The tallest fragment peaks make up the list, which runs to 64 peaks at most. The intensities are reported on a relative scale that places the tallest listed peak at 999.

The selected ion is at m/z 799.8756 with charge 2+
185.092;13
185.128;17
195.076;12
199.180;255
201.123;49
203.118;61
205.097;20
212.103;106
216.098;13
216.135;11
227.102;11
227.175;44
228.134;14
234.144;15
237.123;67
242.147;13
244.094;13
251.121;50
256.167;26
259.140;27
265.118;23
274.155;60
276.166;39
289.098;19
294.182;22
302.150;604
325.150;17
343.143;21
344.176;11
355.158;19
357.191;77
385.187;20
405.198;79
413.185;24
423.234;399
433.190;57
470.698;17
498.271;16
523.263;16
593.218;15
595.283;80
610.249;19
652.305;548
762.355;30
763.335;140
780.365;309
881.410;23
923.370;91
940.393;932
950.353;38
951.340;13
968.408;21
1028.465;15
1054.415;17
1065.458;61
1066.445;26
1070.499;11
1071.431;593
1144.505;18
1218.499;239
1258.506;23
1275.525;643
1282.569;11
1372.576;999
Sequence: IIPGFMC(+57.02)QGGDFTR (firm)
Modifications: carbamidomethylation on C7 | Chemical formula: C70H107N19O20S2 | Calculated mass: 1597.7381 Da | Backbone bonds with an ion: 10 of 13 | Observed mass: 1597.737 Da | Stretches of unproven order: G10-D11, T13-R14
Annotation:
185.092;13 <?>
185.128;17 <?>
195.076;12 <?>
199.180;255 <a_2>
201.123;49 <?>
203.118;61 <?>
205.097;20 <internal GF>
212.103;106 <?>
216.098;13 <?>
216.135;11 <?>
227.102;11 <?>
227.175;44 <b_2>
228.134;14 <?>
234.144;15 <?>
237.123;67 <?>
242.147;13 <?>
244.094;13 <?>
251.121;50 <?>
256.167;26 <?>
259.140;27 <y_2-NH3>
265.118;23 <?>
274.155;60 <?>
276.166;39 <y_2>
289.098;19 <internal C(+57.02)Q>
294.182;22 <?>
302.150;604 <internal PGF>
325.150;17 <?>
343.143;21 <?>
344.176;11 <?>
355.158;19 <?>
357.191;77 <?>
385.187;20 <?>
405.198;79 <?>
413.185;24 <?>
423.234;399 <y_3>
433.190;57 <internal PGFM>
470.698;17 <y_8++>
498.271;16 <?>
523.263;16 <?>
593.218;15 <internal PGFMC(+57.02)>
595.283;80 <y_5>
610.249;19 <?>
652.305;548 <y_6>
762.355;30 <y_7-H2O>
763.335;140 <y_7-NH3>
780.365;309 <y_7>
881.410;23 <?>
923.370;91 <y_8-NH3>
940.393;932 <y_8>
950.353;38 <?>
951.340;13 <?>
968.408;21 <?>
1028.465;15 <?>
1054.415;17 <y_9-NH3>
1065.458;61 <?>
1066.445;26 <?>
1070.499;11 <?>
1071.431;593 <y_9>
1144.505;18 <?>
1218.499;239 <y_10>
1258.506;23 <y_11-NH3>
1275.525;643 <y_11>
1282.569;11 <?>
1372.576;999 <y_12>

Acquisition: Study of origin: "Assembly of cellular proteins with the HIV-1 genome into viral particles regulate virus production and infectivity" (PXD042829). Origin (species): Homo sapiens. Sample conditions: strain: SupT1; material: whole-cell lysate; dataset: whole-cell proteome. Digest: trypsin. Data were collected on Q Exactive. Charge deconvolution was applied to those fragments whose charge was readable.